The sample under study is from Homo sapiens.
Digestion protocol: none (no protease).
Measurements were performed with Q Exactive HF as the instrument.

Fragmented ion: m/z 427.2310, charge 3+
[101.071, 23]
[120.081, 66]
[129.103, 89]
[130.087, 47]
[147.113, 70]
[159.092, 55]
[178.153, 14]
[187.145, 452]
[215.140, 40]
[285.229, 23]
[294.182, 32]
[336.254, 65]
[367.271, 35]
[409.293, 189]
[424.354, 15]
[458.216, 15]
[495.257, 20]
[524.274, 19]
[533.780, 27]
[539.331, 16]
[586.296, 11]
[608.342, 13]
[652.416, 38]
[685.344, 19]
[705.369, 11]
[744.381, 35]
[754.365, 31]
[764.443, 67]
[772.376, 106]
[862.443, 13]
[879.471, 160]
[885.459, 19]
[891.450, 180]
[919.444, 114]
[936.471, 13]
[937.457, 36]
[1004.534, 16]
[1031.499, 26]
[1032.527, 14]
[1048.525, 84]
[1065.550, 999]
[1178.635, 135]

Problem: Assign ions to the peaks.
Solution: {"y1": 147.113, "y2": 294.182, "y5": 495.257, "y6": 608.342, "y7": 764.443, "y8": 879.471, "y9": 1065.550, "y10": 1178.635, "b2": 215.140, "y1-H2O": 129.103, "y1-NH3": 130.087, "y8-NH3": 862.443, "y9-NH3": 1048.525, "y9-H2O²⁺": 524.274, "a2": 187.145, "internal WDR": 458.216, "Imm-F": 120.081, "Imm-W": 159.092}

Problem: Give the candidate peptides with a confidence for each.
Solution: TLWDRIGGSFK
Reliability: 99%